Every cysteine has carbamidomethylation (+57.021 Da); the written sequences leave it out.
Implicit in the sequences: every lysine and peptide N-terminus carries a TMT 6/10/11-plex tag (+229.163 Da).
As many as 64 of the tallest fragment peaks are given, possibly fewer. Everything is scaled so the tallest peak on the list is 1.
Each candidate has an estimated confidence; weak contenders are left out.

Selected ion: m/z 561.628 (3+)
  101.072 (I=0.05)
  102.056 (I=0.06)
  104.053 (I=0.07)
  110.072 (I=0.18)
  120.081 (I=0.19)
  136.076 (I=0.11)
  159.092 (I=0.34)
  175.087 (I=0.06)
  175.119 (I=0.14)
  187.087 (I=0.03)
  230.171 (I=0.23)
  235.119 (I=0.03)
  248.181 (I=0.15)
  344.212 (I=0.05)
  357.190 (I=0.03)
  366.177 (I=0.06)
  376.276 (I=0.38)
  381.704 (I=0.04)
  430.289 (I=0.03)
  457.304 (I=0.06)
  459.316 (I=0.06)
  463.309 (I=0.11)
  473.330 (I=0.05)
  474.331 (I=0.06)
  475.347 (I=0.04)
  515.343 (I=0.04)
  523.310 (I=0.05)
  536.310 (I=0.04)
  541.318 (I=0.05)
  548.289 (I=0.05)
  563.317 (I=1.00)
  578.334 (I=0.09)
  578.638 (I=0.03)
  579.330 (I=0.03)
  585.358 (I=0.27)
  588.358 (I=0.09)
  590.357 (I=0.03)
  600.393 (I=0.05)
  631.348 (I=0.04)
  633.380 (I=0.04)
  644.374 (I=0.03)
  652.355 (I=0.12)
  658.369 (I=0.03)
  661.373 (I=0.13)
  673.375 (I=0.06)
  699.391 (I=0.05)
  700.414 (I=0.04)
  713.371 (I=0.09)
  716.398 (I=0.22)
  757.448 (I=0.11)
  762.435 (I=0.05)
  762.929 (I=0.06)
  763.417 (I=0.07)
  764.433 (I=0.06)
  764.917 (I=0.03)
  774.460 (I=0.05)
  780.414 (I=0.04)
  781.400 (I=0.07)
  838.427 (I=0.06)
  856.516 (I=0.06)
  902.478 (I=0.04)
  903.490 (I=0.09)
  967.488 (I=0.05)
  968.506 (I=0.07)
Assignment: NLQMWEEM(+15.99)K (0.99)
PTMs: oxidation on M8 | Theoretical neutral mass: 1681.8573 Da | Intensity explained: 36% | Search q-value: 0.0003 | Observed mass: 1681.862 Da | Order not shown by the fragments: none
Explained peaks: 101.072 Q immonium | 102.056 E immonium | 104.053 M immonium | 159.092 W immonium | 230.171 tag ion | 344.212 b1+ | 376.276 y1+ | 457.304 b2+ | 459.316 y2-CH4SO+ | 523.310 y2+ | 585.358 b3+ | 588.358 y3-CH4SO+ | 652.355 y3+ | 716.398 b4+ | 781.400 y4+ | 902.478 b5+ | 967.488 y5+

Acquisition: Biological source: Rattus norvegicus. Sample details: material: adenohypophysis; multiplexed conditions: negative control and GnRH (gonadorelin) treated. Proteins were proteolysed with trypsin. Mass spectrometer Q Exactive HF, fragmentation HCD.